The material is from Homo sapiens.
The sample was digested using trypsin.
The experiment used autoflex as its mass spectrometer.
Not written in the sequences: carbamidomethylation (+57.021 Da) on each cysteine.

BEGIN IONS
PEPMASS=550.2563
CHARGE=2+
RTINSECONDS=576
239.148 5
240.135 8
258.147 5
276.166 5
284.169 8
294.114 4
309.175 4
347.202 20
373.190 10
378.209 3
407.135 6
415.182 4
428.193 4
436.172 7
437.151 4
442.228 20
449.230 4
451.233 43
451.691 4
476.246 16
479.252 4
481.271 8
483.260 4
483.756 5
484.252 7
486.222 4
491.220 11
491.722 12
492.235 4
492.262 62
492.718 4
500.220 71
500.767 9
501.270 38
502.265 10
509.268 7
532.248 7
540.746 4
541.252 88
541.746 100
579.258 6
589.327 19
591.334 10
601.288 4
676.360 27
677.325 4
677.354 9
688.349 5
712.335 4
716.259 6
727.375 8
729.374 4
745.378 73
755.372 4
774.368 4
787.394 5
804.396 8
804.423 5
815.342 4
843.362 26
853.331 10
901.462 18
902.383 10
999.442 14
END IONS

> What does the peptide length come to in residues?
Number of residues: 9.

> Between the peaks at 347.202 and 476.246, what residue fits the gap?
With a residue mass of 129.043, glutamate (E) matches the gap of 129.044.

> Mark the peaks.
541.746	precursor-NH3^2+
541.252	precursor-H2O^2+
745.378	y7-H3PO4
501.270	precursor-H3PO4^2+
676.360	y6
843.362	y7
347.202	y3
589.327	y5
476.246	y4
373.190	y7-H3PO4^2+
240.135	b2-NH3
407.135	b3-NH3
276.166	y2
239.148	b2-H2O
486.222	y8^2+

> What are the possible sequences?
- QKS[Phospho]SLEATR: 0.99

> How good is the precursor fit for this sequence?
With a calculated m/z of 550.2608, the error comes to -8.2 ppm.

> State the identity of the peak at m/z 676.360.
Peak at m/z 676.360, assigned y6: the last 6 residues (SLEATR), charge 1+.

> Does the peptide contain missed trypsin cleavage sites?
1 altogether: after K2.

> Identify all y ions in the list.
y2, y3, y4, y5, y6, y7 and y8.